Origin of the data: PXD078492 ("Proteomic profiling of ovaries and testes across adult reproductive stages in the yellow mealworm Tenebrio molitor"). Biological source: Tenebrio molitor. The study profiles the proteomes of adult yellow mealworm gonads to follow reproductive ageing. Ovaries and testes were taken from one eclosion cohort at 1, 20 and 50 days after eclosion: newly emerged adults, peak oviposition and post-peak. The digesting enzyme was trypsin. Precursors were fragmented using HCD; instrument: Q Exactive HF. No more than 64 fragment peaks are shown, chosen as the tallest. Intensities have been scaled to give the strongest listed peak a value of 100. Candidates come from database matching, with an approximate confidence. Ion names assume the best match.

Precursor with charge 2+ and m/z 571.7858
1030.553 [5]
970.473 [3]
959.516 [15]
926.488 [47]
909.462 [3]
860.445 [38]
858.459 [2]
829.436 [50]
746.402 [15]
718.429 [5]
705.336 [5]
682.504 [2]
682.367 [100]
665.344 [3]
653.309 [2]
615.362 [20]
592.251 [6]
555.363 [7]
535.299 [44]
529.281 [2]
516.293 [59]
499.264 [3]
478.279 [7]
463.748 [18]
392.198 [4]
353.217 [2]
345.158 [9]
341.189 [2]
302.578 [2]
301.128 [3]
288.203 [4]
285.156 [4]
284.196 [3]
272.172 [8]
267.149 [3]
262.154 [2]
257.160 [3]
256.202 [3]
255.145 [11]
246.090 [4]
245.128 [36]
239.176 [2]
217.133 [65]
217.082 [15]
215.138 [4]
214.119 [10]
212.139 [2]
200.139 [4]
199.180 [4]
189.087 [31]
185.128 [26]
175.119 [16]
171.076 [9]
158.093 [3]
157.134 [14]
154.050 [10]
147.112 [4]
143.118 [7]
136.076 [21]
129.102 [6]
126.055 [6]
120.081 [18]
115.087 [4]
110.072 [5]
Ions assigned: 175.119 is y1 +R | 478.279 is y4 +GFV | 535.299 is y5 +G | 682.367 is y6 +F | 829.436 is y7 +F | 926.488 is y8 +P | 463.748 is y8++ | 217.082 is b2 +SE | 158.093 is y1-NH3 | 257.160 is y2-NH3 | 665.344 is y6-NH3 | 909.462 is y8-NH3 | 189.087 is a2 | 217.133 is internal PF-CO | 245.128 is internal PF | 392.198 is internal PFF | 653.309 is internal PFFGGF | 120.081 is Imm-F
Suggested sequence: SEPFFGGFVR
P(correct): 99%
Formula: C55H75N13O14; Theoretical neutral mass: 1141.5556 Da; Error: +1.2 ppm; Bonds covered: 6 of 9; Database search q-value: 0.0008; Neutral mass: 1141.557 Da